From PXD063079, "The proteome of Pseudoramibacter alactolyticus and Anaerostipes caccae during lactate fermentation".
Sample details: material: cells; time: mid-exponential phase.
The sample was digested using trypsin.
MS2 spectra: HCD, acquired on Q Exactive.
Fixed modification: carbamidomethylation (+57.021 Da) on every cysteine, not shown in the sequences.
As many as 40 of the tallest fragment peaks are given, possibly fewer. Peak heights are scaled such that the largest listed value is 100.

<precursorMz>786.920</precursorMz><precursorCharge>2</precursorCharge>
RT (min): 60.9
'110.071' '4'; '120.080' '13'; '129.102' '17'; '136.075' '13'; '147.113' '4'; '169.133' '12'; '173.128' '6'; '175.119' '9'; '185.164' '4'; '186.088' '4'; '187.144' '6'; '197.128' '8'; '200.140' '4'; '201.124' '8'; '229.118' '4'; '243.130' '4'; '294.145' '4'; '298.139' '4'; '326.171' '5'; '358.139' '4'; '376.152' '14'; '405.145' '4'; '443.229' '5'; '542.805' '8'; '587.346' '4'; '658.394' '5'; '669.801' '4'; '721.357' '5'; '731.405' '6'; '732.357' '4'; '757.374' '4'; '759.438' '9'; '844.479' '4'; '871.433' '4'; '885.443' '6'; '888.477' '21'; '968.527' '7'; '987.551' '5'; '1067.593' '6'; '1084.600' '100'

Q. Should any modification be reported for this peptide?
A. Yes; cyclisation to pyroglutamate on the N-terminus.

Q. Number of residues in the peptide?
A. 14 residues long.

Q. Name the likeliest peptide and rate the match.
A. [Gln->pyro-Glu]-QYTIPVETALEAVR (secure, 99%)

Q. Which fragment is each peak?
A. 1084.600 is y(10) | 888.477 is y(8) | 376.152 is b(3) | 136.075 is Y immonium | 169.133 is int PV-CO | 759.438 is y(7) | 175.119 is y(1) | 201.124 is int VE-CO | 197.128 is int PV | 542.805 is y(10)²⁺ | 731.405 is y(13)²⁺ | 1067.593 is y(10)-NH3 | 987.551 is y(9) | 658.394 is y(6) | 326.171 is int PVE | 358.139 is b(3)-H2O | 229.118 is int VE | 587.346 is y(5)